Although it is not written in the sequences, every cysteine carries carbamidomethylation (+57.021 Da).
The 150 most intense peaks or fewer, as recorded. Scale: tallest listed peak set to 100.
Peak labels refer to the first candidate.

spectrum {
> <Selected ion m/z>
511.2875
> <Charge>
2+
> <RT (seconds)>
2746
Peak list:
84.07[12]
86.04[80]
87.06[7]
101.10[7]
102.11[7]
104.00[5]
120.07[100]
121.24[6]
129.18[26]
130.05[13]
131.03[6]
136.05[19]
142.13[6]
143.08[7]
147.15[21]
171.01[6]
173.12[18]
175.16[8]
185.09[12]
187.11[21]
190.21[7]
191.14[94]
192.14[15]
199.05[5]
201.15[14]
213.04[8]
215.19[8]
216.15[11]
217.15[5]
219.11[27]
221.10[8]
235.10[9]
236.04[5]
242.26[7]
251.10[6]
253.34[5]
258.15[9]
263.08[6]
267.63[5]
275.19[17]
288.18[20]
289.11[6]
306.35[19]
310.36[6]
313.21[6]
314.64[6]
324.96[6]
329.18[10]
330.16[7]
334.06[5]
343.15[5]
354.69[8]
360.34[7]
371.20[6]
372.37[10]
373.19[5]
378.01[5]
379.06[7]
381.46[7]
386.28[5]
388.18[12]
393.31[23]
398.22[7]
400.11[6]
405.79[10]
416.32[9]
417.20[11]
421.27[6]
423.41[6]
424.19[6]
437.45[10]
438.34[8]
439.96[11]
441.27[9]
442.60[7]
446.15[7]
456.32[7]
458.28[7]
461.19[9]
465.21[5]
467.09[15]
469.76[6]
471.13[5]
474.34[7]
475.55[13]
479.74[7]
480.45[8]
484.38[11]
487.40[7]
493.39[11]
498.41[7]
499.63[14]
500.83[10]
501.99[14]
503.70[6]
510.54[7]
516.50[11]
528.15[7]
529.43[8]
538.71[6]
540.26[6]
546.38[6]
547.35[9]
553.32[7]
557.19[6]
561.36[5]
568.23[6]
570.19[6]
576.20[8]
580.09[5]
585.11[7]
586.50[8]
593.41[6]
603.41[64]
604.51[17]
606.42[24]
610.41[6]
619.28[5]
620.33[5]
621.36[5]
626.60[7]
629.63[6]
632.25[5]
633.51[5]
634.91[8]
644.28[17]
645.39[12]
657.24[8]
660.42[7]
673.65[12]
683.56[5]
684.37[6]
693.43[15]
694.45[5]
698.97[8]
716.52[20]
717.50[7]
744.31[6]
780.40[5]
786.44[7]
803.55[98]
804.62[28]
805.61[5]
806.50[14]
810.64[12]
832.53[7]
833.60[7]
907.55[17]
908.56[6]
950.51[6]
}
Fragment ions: 86.04 imm. L/I; 120.07 imm. F; 129.18 y1-H2O; 147.15 y1; 191.14 a2; 201.15 b2-H2O; 219.11 b2; 258.15 y2-NH3; 275.19 y2; 288.18 b3-H2O; 306.35 b3; 388.18 y3; 516.50 y4; 603.41 y5; 604.51 y5 iso1; 606.42 a6; 716.52 y6; 717.50 y6 iso1; 786.44 y7-NH3; 803.55 y7; 804.62 y7 iso1; 950.51 y8
Likeliest peptide: AFSISQLQK
How sure: firm
Chemical formula: C46H76N12O14 | Intensity explained: 41% | Bonds covered: 8 of 8 | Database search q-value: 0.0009 | Stretches of unproven order: none

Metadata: Digestion of the proteins employed trypsin. Acquisition instrument: Orbitrap Eclipse. MS2 resolution: low (0.5 m/z tolerance).